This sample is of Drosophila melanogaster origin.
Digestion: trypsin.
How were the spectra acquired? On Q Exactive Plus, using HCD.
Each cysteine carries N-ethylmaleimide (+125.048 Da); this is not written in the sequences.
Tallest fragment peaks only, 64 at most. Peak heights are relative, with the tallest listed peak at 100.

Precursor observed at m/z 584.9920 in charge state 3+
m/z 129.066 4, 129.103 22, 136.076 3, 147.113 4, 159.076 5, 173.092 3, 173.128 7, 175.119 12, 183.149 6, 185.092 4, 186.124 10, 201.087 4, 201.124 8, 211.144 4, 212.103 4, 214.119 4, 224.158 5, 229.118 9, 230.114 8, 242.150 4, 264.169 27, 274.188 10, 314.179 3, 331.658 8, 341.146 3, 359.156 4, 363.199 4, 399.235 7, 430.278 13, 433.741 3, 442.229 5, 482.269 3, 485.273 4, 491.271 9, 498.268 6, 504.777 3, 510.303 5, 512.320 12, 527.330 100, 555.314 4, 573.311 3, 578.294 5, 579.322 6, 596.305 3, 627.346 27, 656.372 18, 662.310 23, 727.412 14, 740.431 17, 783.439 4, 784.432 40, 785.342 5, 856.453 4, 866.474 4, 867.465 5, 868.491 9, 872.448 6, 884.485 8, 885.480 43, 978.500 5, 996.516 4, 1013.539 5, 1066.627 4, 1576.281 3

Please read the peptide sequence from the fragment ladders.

The precursor ion at m/z 584.9920 carries charge 3+, so its neutral mass is 1751.954 Da.

y ions, from the C-terminus, starting at water plus a proton (19.018):
y1 175.119: +156.101 = R
y2 274.188: +99.069 = V
y? 430.278: +156.090 = a mass that would fit R, or G + V
y? 527.330: +97.052 = P
y? 656.372: +129.042 = E
y? 727.412: +71.040 = A
y? 784.432: +57.020 = G
y? 885.480: +101.048 = T
y? 1013.539: +128.059 = Q
Subtract the last y ion from the whole peptide (MH+): 739.42 = an unassigned stretch

The b ladder begins at 1.007 (a proton) and is read from the N-terminus:
b2 186.124: +185.117 = a mass that would fit G + K
b? 399.235: +213.111 = a mass that would fit G + R, or N + V
b? 512.320: +113.085 = L/I
b? 627.346: +115.026 = D
b? 740.431: +113.085 = L/I
b? 868.491: +128.060 = Q

From these steps alone: [185.117][213.111]LDLQTGAEP[156.090]VR. Mass does not tell L from I, so L stands for either.

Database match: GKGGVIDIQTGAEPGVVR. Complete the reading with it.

185.117 Da is GK, whose residues add up to 185.116.
213.111 Da is GGV, whose residues add up to 213.111.
156.090 Da is GV, whose residues add up to 156.090.
Total: 1751.953 Da calculated, 1751.954 Da from the precursor.

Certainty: 0.99
Marked peaks:
129.07	int GA
159.08	int TG
173.09	int AE-CO
175.12	y1
186.12	b2
201.09	int AE
201.12	int ID-CO
212.10	int QT-H2O
214.12	int GGV
229.12	int ID
230.11	int QT
242.15	int IQ
264.17	y5++
274.19	y2
314.18	b7++
359.16	int TGAE
399.24	b5
430.28	y4
485.27	b10++
498.27	y10-H2O++
504.78	b11-H2O++
510.30	y5-NH3
512.32	b6
527.33	y5
579.32	precursor-NH3+++
627.35	b7
656.37	y6
727.41	y7
740.43	b8
784.43	y8
867.47	y9-H2O
868.49	b9
885.48	y9
996.52	y10-NH3
1013.54	y10